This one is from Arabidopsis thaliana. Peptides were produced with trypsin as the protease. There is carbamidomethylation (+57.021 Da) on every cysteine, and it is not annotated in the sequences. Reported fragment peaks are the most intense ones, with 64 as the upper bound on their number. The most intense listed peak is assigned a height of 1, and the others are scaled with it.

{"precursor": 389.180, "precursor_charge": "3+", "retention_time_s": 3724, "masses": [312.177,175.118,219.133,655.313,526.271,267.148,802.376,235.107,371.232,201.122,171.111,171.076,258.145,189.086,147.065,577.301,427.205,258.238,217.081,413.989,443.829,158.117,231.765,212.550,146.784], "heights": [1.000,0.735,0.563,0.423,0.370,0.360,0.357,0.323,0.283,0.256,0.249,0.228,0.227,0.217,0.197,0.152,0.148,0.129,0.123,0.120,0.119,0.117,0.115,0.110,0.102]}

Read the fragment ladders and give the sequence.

The precursor m/z of 389.180 at charge 3+ translates to a neutral mass of 1164.518 Da.

y series, read from the C-terminus, beginning at water plus a proton (19.018):
y1 175.118: +156.100 = R
y2 312.177: +137.059 = H
y3 427.205: +115.028 = D
y4 526.271: +99.066 = V
y5 655.313: +129.042 = E
y6 802.376: +147.063 = F
Spacing between the final y ion and MH+: 363.15 = residues not identified by this step

Result: (363.15 Da)FEVDHR, incomplete where a mass is shown.

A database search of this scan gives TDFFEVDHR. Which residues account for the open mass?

363.15 Da is TDF, whose residues add up to 363.143.
The peptide's calculated mass is 1164.520 Da.

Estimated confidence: very high
Annotated peaks:
mz,ion
175.12,y1
189.09,a2
217.08,b2
312.18,y2
427.21,y3
526.27,y4
655.31,y5
802.38,y6